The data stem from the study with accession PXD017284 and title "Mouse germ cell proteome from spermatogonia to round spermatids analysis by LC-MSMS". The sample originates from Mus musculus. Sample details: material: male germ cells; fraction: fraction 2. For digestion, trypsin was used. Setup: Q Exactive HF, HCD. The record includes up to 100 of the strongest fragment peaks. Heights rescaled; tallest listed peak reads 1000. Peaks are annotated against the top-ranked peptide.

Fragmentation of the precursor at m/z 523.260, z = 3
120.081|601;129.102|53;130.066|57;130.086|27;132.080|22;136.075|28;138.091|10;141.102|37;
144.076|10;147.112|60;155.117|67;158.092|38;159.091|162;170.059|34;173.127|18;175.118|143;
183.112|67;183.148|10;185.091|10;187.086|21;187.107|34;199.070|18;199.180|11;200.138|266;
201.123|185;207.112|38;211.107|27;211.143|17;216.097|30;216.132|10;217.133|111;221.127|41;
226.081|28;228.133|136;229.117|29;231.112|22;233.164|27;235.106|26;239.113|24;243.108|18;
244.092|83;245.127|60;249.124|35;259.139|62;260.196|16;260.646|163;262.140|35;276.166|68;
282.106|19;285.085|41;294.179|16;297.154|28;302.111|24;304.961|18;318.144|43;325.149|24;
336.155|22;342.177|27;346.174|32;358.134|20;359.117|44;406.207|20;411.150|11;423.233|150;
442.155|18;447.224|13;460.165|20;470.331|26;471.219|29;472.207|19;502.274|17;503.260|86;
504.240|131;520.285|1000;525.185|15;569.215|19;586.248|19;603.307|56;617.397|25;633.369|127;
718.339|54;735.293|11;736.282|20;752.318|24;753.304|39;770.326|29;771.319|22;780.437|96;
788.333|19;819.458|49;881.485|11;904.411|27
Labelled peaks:
120.081  imm(F)
158.092  y1-NH3
175.118  y1
183.148  internal-LP-CO
200.138  a2
211.107  b2-NH3
211.143  internal-LP
216.097  internal-NE-CO
217.133  internal-PF-CO
221.127  internal-TF-CO
226.081  internal-NE-H2O
228.133  b2
231.112  internal-TF-H2O
244.092  internal-NE
245.127  internal-PF
249.124  internal-TF
259.139  y2-NH3
260.646  y4²⁺
276.166  y2
325.149  b3-NH3
342.177  b3
346.174  internal-PFT
359.117  internal-NED
406.207  y3-NH3
423.233  y3
460.165  internal-NEDT
471.219  b4
502.274  y4-H2O
503.260  y4-NH3
520.285  y4
569.215  b5-NH3
586.248  b5
633.369  y5
770.326  b7-H2O
771.319  b7-NH3
780.437  y6
788.333  b7
881.485  y7
Possible identities:
#1 NLNEDTTFLPFTR (prob. 0.99)
Mods: none
Formula: C70H106N18O23
Matched intensity: 66%
Organism: Mus musculus